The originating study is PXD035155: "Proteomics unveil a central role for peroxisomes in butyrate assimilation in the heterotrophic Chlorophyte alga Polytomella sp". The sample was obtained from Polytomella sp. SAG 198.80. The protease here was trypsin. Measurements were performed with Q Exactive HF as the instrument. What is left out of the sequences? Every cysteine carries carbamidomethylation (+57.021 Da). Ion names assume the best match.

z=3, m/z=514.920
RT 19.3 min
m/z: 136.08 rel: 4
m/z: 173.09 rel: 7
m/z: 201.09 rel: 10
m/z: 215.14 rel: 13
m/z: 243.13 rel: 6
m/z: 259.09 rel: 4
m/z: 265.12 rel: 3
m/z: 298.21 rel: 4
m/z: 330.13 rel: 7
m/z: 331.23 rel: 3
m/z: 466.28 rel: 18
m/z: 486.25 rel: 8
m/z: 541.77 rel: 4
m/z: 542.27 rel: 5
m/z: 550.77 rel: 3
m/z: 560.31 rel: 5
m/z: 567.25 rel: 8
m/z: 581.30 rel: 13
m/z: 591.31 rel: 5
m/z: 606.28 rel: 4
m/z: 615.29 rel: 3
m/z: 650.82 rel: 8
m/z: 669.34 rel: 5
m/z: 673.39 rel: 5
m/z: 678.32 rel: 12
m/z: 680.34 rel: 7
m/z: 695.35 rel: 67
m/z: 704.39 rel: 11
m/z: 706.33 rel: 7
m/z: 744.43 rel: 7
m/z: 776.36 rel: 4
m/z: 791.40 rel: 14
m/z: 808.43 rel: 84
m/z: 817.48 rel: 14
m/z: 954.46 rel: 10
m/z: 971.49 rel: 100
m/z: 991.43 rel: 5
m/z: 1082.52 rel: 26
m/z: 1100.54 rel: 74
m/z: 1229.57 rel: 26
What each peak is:
466.28,y3
581.30,y4
695.35,y5
808.43,y6
971.49,y7
486.25,y7(2+)
1100.54,y8
550.77,y8(2+)
1229.57,y9
615.29,y9(2+)
650.82,y10(2+)
243.13,b2
678.32,y5-17
791.40,y6-17
954.46,y7-17
1082.52,y8-18
541.77,y8-18(2+)
706.33,y11-18(2+)
215.14,a2
173.09,EA-28 internal
201.09,EA internal
259.09,EE internal
330.13,EAE internal
136.08,immonium Y
542.27,y8-18(2+) 13C
Match: LEAEEYLNDRYK
Estimated probability: 99%
Close rivals: none
Modifications: none
Chemical formula: C68H103N17O24
Calculated monoisotopic mass: 1541.7362 Da
Matched intensity: 86%
Bonds covered: 8 of 11
From protein: Aconitase/3-isopropylmalate dehydratase large subunit alpha/beta/alpha domain-containing protein (PPAR00522_LOCUS18566, A0A7S0YM73)
Observed mass: 1541.738 Da
Order not fixed by the main ion series: L1-E2, R10-K12